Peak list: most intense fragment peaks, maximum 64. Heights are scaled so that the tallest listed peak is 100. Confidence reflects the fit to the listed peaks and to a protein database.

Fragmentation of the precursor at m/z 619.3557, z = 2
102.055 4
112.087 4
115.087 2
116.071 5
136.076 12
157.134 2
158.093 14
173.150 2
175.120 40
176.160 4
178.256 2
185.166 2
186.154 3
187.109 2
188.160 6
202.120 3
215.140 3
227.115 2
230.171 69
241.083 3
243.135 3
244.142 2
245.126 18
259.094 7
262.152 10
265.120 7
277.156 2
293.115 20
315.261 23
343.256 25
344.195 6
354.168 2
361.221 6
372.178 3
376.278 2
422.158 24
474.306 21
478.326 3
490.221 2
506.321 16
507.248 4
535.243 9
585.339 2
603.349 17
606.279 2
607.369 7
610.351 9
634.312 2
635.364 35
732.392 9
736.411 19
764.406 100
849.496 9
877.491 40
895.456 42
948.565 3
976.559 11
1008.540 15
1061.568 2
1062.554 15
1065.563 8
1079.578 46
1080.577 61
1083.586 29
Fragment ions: y1 at 175.120 | y2 at 262.152 | y3 at 361.221 | y4 at 474.306 | y5 at 603.349 | y6 at 732.392 | y7 at 895.456 | b1 at 343.256 | b2 at 506.321 | b3 at 635.364 | b4 at 764.406 | b5 at 877.491 | b6 at 976.559 | y1-17 at 158.093 | y2-18 at 244.142 | y2-17 at 245.126 | y3-17 at 344.195 | y5-18 at 585.339 | a1 at 315.261 | a2 at 478.326 | a3 at 607.369 | a4 at 736.411 | a5 at 849.496 | a6 at 948.565 | precursor-18^2 at 610.351 | internal VS at 187.109 | internal EI-28 at 215.140 | internal EE-18 at 241.083 | internal EI at 243.135 | internal EE at 259.094 | internal YE-28 at 265.120 | internal YE at 293.115 | internal EEI-18 at 354.168 | internal EEI at 372.178 | internal YEE at 422.158 | internal YEEI at 535.243 | Imm-E at 102.055 | Imm-R-17 at 112.087 | Imm-Y at 136.076 | tag ion at 230.171
First choice: [TMT6plex]-IYEEIVSR, probability 0.99
Modifications: a TMT 6/10/11-plex tag on the N-terminus; Formula: C53[13C]4H93N12[15N]O17; Error: +4.2 ppm; Matched intensity: 75%; Organism: Desulfitobacterium hafniense

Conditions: The biological source of the sample is Desulfitobacterium hafniense DCB-2. Sample details: strain: DCB-2; material: cells; extract: OFF-Gel peptide fraction; fraction: 02. Protease for the digest: trypsin. Data were collected with HCD fragmentation on Orbitrap Fusion Lumos.